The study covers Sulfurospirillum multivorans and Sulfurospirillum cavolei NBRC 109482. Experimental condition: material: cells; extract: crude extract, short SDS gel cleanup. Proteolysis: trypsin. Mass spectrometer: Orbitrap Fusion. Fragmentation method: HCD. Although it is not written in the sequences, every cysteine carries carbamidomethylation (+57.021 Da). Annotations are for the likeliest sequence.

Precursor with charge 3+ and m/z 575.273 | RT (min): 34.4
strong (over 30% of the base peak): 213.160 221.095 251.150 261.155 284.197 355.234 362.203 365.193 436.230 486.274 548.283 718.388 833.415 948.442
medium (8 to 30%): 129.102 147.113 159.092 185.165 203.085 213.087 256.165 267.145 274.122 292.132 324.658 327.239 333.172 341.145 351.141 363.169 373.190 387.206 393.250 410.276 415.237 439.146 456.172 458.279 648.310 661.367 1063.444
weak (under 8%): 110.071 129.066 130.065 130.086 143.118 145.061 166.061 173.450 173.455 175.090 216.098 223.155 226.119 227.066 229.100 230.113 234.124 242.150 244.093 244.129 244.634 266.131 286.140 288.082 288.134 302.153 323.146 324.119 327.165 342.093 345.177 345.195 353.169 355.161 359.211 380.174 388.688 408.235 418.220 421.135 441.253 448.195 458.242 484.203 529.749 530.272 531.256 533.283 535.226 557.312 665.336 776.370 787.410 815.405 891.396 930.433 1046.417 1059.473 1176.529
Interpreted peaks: imm H at 110.071 | y1-H2O at 129.102 | y1-NH3 at 130.086 | y1 at 147.113 | imm W at 159.092 | internal-PD at 213.087 | internal-TN at 216.098 | a2 at 223.155 | internal-DQ at 244.093 | y2-NH3 at 244.129 | b2 at 251.150 | y2 at 261.155 | y4-NH3 2+ at 266.131 | b5 2+ at 267.145 | internal-N(deam)GI at 286.140 | internal-DN(deam)G at 288.082 | internal-WT at 288.134 | internal-HNA at 323.146 | b6 2+ at 324.658 | internal-PDQ at 341.145 | y3-NH3 at 345.177 | y3 at 362.203 | b3 at 365.193 | b7-NH3 2+ at 380.174 | b7 2+ at 388.688 | a4 at 408.235 | b4-H2O at 418.220 | b4 at 436.230 | internal-PDQD at 456.172 | internal-GIWT at 458.242 | y9-H2O 2+ at 529.749 | y4-H2O at 530.272 | y4-NH3 at 531.256 | b5 at 533.283 | y4 at 548.283 | b6 at 648.310 | y5 at 661.367 | y6 at 718.388 | b7 at 776.370 | y7-H2O at 815.405 | y7 at 833.415 | b8 at 891.396 | y8-H2O at 930.433 | y8 at 948.442 | b10-NH3 at 1046.417 | y9-NH3 at 1059.473 | b10 at 1063.444 | b11 at 1176.529
First choice: LHNAPDQDN(deam)GIWTNK
Reliability: very high, 99%
Other candidates: -
Modifications: deamidation on N9
Theoretical neutral mass: 1722.7962 Da
Share of listed intensity explained: 54%
Bond coverage: 13 of 14
Source protein: DUF3373 domain-containing protein (SMUL_3260, A0AA86ARK4)